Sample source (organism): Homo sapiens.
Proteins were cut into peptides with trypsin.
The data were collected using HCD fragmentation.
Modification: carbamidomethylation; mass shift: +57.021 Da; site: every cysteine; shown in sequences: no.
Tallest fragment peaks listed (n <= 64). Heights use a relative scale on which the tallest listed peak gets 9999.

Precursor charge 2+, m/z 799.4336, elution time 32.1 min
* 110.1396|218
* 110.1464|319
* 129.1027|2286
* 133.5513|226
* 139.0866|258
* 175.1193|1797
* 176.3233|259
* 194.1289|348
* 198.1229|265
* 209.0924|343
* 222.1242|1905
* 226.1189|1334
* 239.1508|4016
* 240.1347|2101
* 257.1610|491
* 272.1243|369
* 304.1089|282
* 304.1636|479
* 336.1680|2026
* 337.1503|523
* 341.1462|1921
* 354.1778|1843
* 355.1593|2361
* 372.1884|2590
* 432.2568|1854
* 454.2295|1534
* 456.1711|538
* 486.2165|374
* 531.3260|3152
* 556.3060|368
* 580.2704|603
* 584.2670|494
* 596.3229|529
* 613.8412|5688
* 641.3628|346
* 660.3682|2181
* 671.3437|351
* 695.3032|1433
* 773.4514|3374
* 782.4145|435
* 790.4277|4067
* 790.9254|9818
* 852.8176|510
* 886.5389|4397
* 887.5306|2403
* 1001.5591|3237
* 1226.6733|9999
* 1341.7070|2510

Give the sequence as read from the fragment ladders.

Given a precursor m/z of 799.4336 and a charge of 2+, the neutral mass equals 1596.853 Da.

y ions, from the C-terminus, starting at water plus a proton (19.018):
y1 175.1193: +156.1015 = R
y2 304.1636: +129.0443 = E
y3 432.2568: +128.0932 = K
y4 531.3260: +99.0692 = V
y5 660.3682: +129.0422 = E
y6 773.4514: +113.0832 = L/I
y7 886.5389: +113.0875 = L/I
y8 1001.5591: +115.0202 = D
y10 1226.6733: +225.1142 = a gap (could be P + Q, in either order)
y11 1341.7070: +115.0337 = D
Remaining mass between the last y ion and MH+: 256.15 = a gap (could be K + Q, in either order)

With a proton (1.007) as the starting point, the b ladder from the N-terminus reads:
b2 257.1610: +256.1537 = a gap (could be K + Q, in either order)
b3 372.1884: +115.0274 = D

Putting the steps together: <256.1537>D<225.1142>DLLEVKER. This is not a full sequence. L is written for L/I.

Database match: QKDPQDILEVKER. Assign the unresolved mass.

QK weighs 256.154, for the gap of 256.1537.
PQ weighs 225.111, for the gap of 225.1142.
Whole peptide: calculated 1596.847 Da, measured 1596.853.

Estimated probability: 99%
Explained peaks:
y1: 175.1193
int(PQ-CO): 198.1229
int(PQ): 226.1189
b2-H2O: 239.1508
b2-NH3: 240.1347
b2: 257.1610
y2: 304.1636
int(DPQ): 341.1462
b3-H2O: 354.1778
b3-NH3: 355.1593
b3: 372.1884
y3: 432.2568
int(PQDI): 454.2295
int(DPQD): 456.1711
y4: 531.3260
y9-H2O++: 556.3060
b5-NH3: 580.2704
y10++: 613.8412
y5: 660.3682
b6-NH3: 695.3032
y6: 773.4514
p-H2O++: 790.4277
p-NH3++: 790.9254
y7: 886.5389
y8: 1001.5591
y10: 1226.6733
y11: 1341.7070